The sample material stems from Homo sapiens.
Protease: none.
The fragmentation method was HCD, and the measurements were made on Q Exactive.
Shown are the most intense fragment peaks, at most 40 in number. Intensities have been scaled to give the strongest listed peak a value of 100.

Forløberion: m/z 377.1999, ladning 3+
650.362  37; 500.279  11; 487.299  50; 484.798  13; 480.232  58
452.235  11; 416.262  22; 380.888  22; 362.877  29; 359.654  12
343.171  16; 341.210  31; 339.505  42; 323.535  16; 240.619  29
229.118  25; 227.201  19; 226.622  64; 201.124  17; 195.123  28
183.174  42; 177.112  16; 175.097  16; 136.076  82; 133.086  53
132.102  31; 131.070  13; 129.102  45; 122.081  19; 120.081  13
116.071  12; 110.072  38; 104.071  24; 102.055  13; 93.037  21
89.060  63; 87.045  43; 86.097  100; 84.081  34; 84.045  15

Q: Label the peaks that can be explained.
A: 132.102 (y1), 416.262 (y3), 487.299 (y4), 650.362 (y5), 343.171 (b3), 480.232 (b4), 240.619 (b4^2), 452.235 (a4), 84.045 (immonium E-H2O), 86.097 (immonium L/I), 102.055 (immonium E), 110.072 (immonium H), 136.076 (immonium Y)

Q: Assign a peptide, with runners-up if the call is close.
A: REGHYAQRL
Reliability: firm
Runners-up: n/a

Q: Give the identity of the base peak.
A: m/z 86.097: immonium L/I, the immonium ion of leucine or isoleucine.

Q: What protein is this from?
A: Histone H2A-Bbd type 1 (H2AB1, P0C5Y9), residues 40 to 48; it is shared, with other genes numbering 1.